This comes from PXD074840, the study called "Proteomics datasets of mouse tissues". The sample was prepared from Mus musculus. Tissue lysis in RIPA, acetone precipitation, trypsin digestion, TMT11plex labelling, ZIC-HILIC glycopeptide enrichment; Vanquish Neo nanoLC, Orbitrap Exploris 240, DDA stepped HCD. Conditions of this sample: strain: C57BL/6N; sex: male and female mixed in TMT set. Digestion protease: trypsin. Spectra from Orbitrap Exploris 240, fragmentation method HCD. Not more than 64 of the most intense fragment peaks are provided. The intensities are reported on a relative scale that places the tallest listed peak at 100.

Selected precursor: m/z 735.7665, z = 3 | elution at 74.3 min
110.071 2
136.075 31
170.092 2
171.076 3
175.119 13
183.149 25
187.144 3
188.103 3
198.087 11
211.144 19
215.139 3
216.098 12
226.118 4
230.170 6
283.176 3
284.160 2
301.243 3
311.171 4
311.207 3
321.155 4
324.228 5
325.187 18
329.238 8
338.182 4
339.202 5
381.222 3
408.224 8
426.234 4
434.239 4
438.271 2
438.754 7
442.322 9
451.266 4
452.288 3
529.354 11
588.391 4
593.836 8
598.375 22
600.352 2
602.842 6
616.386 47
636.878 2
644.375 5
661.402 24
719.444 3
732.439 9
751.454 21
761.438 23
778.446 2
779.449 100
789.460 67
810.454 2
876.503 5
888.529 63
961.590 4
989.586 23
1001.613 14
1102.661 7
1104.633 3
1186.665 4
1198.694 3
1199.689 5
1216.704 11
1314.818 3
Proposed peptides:
* [+229.1629]-VLSSYPINTLVGAPIIYR (prob. 0.99)
Chemical formula: C101[13C]4H170N23[15N]O27; Calculated monoisotopic mass: 2204.2772 Da; Precursor error: +0.2 ppm; Intensity explained: 90%; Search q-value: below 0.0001; Protein's organism: Mus musculus
Fragment assignments: 136.075 imm(Y), 175.119 y1, 183.149 internal PI-28, 187.144 internal TL-28, 188.103 internal NT-28, 198.087 internal NT-18, 211.144 internal PI, 215.139 internal TL, 216.098 internal NT, 226.118 internal GAP, 230.170 intact tag, 301.243 a1, 321.155 y2-17, 324.228 internal PII, 325.187 internal PIN, 329.238 b1, 338.182 y2, 339.202 internal GAPI, 426.234 internal PINT, 434.239 y3-17, 442.322 b2, 451.266 y3, 529.354 b3, 588.391 a4, 598.375 b4-18, 616.386 b4, 644.375 y5-17, 661.402 y5, 732.439 y6, 751.454 a5, 761.438 b5-18, 779.449 b5, 789.460 y7, 876.503 b6, 888.529 y8, 961.590 a7, 989.586 b7, 1001.613 y9, 1102.661 y10, 1186.665 b9-18, 1198.694 y11-18, 1216.704 y11